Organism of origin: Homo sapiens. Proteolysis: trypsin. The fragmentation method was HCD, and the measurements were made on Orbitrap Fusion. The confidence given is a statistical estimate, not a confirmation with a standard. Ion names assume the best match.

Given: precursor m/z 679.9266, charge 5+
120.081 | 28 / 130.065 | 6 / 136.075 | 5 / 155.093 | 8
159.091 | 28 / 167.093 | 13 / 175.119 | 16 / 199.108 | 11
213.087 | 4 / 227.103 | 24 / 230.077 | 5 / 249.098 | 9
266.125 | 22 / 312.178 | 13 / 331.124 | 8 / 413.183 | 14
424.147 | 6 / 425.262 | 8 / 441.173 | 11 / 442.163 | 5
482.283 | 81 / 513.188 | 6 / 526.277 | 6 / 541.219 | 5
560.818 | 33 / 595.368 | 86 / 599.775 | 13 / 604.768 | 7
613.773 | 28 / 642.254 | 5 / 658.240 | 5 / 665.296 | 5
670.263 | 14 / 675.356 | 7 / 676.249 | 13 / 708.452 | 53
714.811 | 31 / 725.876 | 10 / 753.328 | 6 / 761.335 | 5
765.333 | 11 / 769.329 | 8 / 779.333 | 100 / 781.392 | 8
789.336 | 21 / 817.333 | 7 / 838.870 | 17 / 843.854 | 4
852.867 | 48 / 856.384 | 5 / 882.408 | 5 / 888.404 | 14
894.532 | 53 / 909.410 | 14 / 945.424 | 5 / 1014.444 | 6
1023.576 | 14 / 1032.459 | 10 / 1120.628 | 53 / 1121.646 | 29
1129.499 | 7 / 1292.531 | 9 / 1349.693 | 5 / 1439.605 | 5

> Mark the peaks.
| m/z | ion |
|---|---|
| 779.33 | b13^2 |
| 595.37 | y5 |
| 482.28 | y4 |
| 1120.63 | y9 |
| 708.45 | y6 |
| 894.53 | y7 |
| 852.87 | b14^2 |
| 560.82 | y9^2 |
| 714.81 | b12^2 |
| 159.09 | immonium W |
| 120.08 | immonium F |
| 613.77 | b10^2 |
| 227.10 | internal-PE |
| 266.13 | b2 |
| 789.34 | b6 |
| 175.12 | y1 |
| 909.41 | b15^2 |
| 888.40 | b7 |
| 1023.58 | y8 |
| 413.18 | internal-PEW |
| 312.18 | y2 |
| 676.25 | b5 |
| 199.11 | internal-PE-CO |
| 725.88 | y13^2 |
| 1032.46 | b9 |
| 249.10 | b2-NH3 |
| 331.12 | internal-TGGD |
| 425.26 | y3 |
| 781.39 | y14-NH3^2 |
| 1129.50 | b20-H2O^2 |
| 675.36 | y12^2 |
| 604.77 | b10-H2O^2 |
| 1014.44 | b9-H2O |
| 513.19 | b4 |
| 658.24 | b5-H2O |
| 230.08 | internal-GGD |
| 945.42 | b8 |
| 1349.69 | y12 |
| 136.08 | immonium Y |
| 843.85 | b14-H2O^2 |
| 213.09 | internal-DP |

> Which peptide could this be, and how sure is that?
1. HQC[Carbamidomethyl]SYLVGSH[Carbamidomethyl]MAEFLQTGGDPEWLLGLHR [good]

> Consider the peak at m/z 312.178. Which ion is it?
Ion y2 is the peak at m/z 312.178: the last 2 residues (HR), charge 1+.

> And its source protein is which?
Sestrin-2 (SESN2, P58004), residues 123 to 151.